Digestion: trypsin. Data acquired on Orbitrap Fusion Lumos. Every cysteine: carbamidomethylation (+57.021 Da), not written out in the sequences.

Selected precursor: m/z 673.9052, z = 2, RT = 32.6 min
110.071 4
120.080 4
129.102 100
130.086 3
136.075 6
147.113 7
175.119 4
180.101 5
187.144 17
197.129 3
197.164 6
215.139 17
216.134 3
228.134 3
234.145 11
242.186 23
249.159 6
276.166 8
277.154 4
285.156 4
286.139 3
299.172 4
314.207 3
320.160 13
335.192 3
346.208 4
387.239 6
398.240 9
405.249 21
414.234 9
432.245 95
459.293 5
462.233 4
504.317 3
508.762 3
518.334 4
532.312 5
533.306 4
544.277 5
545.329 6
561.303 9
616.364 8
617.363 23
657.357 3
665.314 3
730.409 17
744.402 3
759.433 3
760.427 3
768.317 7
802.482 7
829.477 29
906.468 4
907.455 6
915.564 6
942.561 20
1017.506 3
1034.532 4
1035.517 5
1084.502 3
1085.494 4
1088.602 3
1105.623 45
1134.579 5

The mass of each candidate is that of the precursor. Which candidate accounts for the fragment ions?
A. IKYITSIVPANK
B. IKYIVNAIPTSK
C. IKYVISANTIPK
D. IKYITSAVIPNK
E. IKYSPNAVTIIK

IKYIVNAIPTSK, listed as B. How many b and y ions does each candidate match? 8 for A, 16 for B, 8 for C, 8 for D and 6 for E.

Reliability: high, 99%
Interpreted peaks: {"y1-H2O": 129.102, "y1-NH3": 130.086, "imm(Y)": 136.075, "y1": 147.113, "y2-H2O": 216.134, "y2": 234.145, "b2": 242.186, "int YI-CO": 249.159, "int YI": 277.154, "int VNA": 285.156, "int PTS": 286.139, "int NAI": 299.172, "y3": 335.192, "b3-H2O": 387.239, "int IVNA": 398.240, "b3": 405.249, "y4-H2O": 414.234, "y4": 432.245, "int KYIV": 504.317, "b4": 518.334, "y5": 545.329, "y6": 616.364, "y11++": 617.363, "y7": 730.409, "b7": 802.482, "y8": 829.477, "b8": 915.564, "y9": 942.561, "y10-NH3": 1088.602, "y10": 1105.623}
Probably co-isolated: TLVQM(ox)TAQLAQK/2 at m/z 674.37, with b2 215.139, b3 314.207, y3 346.208, y4 459.293, y7 759.433, y8 906.468, y9 1034.532